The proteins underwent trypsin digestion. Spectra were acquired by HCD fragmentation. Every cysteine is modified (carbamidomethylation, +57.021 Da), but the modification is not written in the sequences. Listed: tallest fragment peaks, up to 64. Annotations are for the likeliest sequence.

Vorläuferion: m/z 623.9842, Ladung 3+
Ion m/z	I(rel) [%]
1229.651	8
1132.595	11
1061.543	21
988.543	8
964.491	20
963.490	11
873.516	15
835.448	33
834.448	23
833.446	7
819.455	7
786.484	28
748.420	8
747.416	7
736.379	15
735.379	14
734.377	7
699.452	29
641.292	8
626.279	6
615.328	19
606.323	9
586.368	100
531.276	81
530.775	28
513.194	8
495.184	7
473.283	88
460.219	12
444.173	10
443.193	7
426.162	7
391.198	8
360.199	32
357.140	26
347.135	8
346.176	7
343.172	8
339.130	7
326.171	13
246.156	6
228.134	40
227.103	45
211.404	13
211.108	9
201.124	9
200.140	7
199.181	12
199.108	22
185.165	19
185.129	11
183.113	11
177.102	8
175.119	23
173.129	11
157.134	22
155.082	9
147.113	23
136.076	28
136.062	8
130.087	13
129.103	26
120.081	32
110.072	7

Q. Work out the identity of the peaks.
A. y(1) at 175.119 | y(2) at 246.156 | y(3) at 360.199 | y(4) at 473.283 | y(5) at 586.368 | y(6) at 699.452 | y(7) at 786.484 | y(8) at 873.516 | y(9) at 988.543 | y(11) at 1132.595 | y(12) at 1229.651 | y(12)++ at 615.328 | b(2) at 228.134 | b(3) at 391.198 | b(5) at 641.292 | y(3)-NH3 at 343.172 | y(12)-H2O++ at 606.323 | b(2)-NH3 at 211.108 | b(4)-H2O at 460.219 | a(2) at 200.140 | int. PG at 155.082 | int. SL-CO at 173.129 | int. SL-H2O at 183.113 | int. SL at 201.124 | int. PGSD at 357.140 | int. PGSDS at 444.173 | imm. Y at 136.076

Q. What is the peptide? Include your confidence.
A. LNYSYPGSDSSLLINAR
Certainty: 0.99
Next best: none

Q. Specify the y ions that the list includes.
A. y1, y2, y3, y4, y5, y6, y7, y8, y9, y11 and y12.

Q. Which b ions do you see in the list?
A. b2, b3 and b5.

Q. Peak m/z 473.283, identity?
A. m/z 473.283 corresponds to y(4), i.e. the last 4 residues (INAR), charge 1+.